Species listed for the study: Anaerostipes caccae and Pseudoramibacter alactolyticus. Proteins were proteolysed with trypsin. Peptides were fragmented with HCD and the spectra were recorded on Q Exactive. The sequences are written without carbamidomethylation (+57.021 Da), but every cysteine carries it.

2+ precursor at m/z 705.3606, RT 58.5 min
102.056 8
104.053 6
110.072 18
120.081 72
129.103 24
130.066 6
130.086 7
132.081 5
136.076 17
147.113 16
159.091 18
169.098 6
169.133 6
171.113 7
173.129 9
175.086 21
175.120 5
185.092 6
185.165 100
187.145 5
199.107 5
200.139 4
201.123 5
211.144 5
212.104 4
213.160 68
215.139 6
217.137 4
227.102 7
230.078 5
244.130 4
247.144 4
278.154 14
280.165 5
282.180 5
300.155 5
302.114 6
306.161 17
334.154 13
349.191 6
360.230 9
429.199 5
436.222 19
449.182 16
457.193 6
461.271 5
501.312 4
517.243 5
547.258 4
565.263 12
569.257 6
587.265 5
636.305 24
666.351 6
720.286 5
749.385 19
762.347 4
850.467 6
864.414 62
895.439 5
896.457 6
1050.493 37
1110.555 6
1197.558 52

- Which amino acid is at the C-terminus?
  It is lysine (K).

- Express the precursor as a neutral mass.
  1408.707 Da, obtained as 2 × (m/z − 1.00728).

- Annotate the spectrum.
  147.113 -> y1; 278.154 -> y2; 349.191 -> y3; 436.222 -> y4; 565.263 -> y5; 636.305 -> y6; 749.385 -> y7; 864.414 -> y8; 1050.493 -> y9; 1197.558 -> y10; 213.160 -> b2; 360.230 -> b3; 129.103 -> y1-H2O; 130.086 -> y1-NH3; 547.258 -> y5-H2O; 517.243 -> y9-NH3^2; 185.165 -> a2; 247.144 -> int(VF); 300.155 -> int(DLA); 302.114 -> int(WD); 306.161 -> int(FW-CO); 334.154 -> int(FW); 429.199 -> int(DLAE); 449.182 -> int(FWD); 102.056 -> E immonium; 104.053 -> M immonium; 120.081 -> F immonium; 159.091 -> W immonium

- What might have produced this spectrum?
  IVFWDLAESAMK
Confidence: 99%

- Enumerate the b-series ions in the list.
  b2 and b3.

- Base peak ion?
  What appears at m/z 185.165 is a2, namely the first 2 residues (IV), charge 1+, minus CO.